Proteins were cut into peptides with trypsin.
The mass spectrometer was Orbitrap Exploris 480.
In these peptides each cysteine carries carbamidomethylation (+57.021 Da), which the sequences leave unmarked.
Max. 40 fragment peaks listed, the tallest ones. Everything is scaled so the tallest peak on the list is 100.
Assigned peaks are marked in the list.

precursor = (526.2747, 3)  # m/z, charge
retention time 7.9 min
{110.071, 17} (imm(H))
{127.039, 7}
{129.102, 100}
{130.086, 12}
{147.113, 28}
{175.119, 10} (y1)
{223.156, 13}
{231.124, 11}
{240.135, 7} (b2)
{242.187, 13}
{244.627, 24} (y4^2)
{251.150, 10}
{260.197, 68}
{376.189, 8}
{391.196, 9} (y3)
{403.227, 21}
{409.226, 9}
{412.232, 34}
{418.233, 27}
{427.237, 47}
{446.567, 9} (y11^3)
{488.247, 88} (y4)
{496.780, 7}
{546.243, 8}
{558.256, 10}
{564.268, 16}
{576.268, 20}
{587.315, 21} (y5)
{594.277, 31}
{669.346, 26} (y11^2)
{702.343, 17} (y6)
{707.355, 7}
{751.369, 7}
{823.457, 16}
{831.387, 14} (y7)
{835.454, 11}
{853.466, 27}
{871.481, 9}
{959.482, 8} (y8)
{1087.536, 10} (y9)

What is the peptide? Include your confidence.
(pyro)-QKHIQKEDVPSER
Conf.: high, 99%
Next best: nothing close